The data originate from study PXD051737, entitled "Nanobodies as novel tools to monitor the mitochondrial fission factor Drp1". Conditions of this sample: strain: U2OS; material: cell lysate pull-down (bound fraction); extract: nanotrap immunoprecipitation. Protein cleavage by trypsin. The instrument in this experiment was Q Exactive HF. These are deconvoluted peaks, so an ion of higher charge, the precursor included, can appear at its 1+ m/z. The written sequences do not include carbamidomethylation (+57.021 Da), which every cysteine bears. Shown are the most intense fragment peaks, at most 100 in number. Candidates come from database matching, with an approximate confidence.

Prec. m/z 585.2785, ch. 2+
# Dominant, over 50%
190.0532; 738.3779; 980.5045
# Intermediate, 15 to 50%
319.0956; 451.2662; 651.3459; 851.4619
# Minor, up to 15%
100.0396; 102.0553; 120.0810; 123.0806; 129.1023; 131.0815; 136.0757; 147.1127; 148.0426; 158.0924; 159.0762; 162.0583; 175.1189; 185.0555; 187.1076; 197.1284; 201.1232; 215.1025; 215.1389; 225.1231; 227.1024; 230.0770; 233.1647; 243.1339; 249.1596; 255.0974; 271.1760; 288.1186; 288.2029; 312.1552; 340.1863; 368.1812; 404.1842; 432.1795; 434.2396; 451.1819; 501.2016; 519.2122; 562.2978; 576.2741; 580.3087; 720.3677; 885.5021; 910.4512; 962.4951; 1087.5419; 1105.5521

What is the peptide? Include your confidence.
[Acetyl]-M[Oxidation]ELSAEYLR
How sure: near certain
Could also be: none in contention

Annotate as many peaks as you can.
y1 (175.1189), y2 (288.2029), y3 (451.2662), y4 (580.3087), y5 (651.3459), y6 (738.3779), y7 (851.4619), y8 (980.5045), b1 (190.0532), b2 (319.0956), b3 (432.1795), b4 (519.2122), y1-NH3 (158.0924), y2-NH3 (271.1760), y3-NH3 (434.2396), y4-H2O (562.2978), y6-H2O (720.3677), y8-H2O (962.4951), b2-CH4SO (255.0974), b3-CH4SO (368.1812), b4-H2O (501.2016), a1 (162.0583), a3 (404.1842), parent-H2O++ (576.2741), internal SA-CO (131.0815), internal SA (159.0762), internal LS (201.1232), internal EL-CO (215.1389), internal EL-H2O (225.1231), internal EL (243.1339), internal SAE (288.1186), internal SAEY (451.1819), immonium E (102.0553), immonium Y (136.0757)

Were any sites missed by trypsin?
No site was missed.

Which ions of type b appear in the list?
b1, b2, b3 and b4.

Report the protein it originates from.
BolA-like protein 2 (BOLA2, Q9H3K6), residues 1 to 9.